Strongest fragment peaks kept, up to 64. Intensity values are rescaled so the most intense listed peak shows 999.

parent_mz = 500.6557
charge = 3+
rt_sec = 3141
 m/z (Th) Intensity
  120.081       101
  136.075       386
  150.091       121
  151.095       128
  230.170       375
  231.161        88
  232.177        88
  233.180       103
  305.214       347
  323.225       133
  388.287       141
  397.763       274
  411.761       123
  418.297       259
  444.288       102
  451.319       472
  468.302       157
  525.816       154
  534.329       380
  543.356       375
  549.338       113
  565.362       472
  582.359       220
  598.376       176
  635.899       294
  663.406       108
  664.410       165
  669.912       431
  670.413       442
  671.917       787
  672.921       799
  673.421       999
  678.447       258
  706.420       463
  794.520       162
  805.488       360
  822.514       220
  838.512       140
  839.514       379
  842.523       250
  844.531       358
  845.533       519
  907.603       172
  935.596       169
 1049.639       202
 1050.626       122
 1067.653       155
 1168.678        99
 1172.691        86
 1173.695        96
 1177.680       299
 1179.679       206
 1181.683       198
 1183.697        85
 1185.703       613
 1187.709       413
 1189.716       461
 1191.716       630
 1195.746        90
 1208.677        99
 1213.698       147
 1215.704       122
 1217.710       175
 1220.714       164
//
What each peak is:
mz,ion
451.319,y1
565.362,y2
678.447,y3
231.161,b1^2
822.514,b4
411.761,b4^2
935.596,b5
468.302,b5^2
1049.639,b6
543.356,b2-NH3
706.420,b3-NH3
805.488,b4-NH3
794.520,a4
907.603,a5
136.075,Imm-Y
305.214,whole tag
Peptide call: (tmtpro)-RVYVINK(tmtpro) (0.95)
PTMs: a TMTpro tag on the N-terminus and a TMTpro tag on K7
Elemental formula: C57[13C]14H120N14[15N]4O16
Calculated monoisotopic mass: 1498.9481 Da
Precursor mass error: -1.9 ppm
Share of listed intensity explained: 26%
Cleavages seen: 4 of 6
Source protein: Microfibrillar-associated protein 2 (MFAP2, P55001)
Taxon: Homo sapiens
Neutral mass: 1498.945 Da

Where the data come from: Taxon: Homo sapiens. Digested with trypsin. Which instrument and fragmentation? Orbitrap Exploris 480 and HCD.